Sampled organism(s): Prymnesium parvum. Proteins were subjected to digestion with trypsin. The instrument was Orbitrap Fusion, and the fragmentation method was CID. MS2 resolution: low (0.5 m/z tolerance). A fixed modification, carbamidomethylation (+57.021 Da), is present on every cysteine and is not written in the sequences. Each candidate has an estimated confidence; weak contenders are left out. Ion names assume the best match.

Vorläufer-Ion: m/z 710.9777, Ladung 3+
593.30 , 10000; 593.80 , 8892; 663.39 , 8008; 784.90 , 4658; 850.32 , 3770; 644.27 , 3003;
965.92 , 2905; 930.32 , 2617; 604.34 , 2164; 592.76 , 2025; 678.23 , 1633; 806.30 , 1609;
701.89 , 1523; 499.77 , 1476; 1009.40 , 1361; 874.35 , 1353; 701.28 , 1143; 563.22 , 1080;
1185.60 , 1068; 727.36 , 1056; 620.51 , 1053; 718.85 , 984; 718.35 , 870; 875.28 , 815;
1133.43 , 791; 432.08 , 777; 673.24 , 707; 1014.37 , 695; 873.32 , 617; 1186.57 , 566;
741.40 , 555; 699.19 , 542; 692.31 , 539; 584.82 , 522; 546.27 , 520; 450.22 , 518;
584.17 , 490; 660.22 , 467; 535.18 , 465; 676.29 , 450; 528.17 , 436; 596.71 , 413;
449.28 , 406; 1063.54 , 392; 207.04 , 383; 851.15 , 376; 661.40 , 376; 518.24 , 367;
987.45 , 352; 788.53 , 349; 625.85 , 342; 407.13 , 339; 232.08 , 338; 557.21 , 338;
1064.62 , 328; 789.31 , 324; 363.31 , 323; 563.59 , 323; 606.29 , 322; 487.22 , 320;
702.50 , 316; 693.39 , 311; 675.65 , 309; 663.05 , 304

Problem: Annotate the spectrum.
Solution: y2 +GR = 232.08 | y5 +PFQ = 604.34 | y6 +H = 741.40 | y9²⁺ +SGL = 499.77 | y10²⁺ +D = 557.21 | y12²⁺ +PD = 663.39 | y13²⁺ +Q = 727.36 | y14²⁺ +D = 784.90 | y15²⁺ +M = 850.32 | y16²⁺ +C = 930.32 | y17²⁺ +A = 965.92 | y17³⁺ = 644.27 | y18²⁺ +S = 1009.40 | b4 = 432.08 | b5 +M = 563.22 | b6 +D = 678.23 | b7 +Q = 806.30 | b10 +PDD = 1133.43 | y13-H2O²⁺ = 718.35 | b6-H2O = 660.22

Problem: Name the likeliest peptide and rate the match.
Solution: ISACMDQPDDSGLHPFQGR [very strong]

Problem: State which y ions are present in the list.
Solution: y2, y5, y6, y9, y10, y12, y13, y14, y15, y16, y17 and y18.

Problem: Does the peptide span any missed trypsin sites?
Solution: Zero missed sites.

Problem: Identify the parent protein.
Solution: GH16 domain-containing protein (AB1Y20_021127, A0AB34JIR1), residues 192 to 210.

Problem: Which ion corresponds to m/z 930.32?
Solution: The annotation at m/z 930.32 is y16²⁺, which stands for the last 16 residues (CMDQPDDSGLHPFQGR), charge 2+.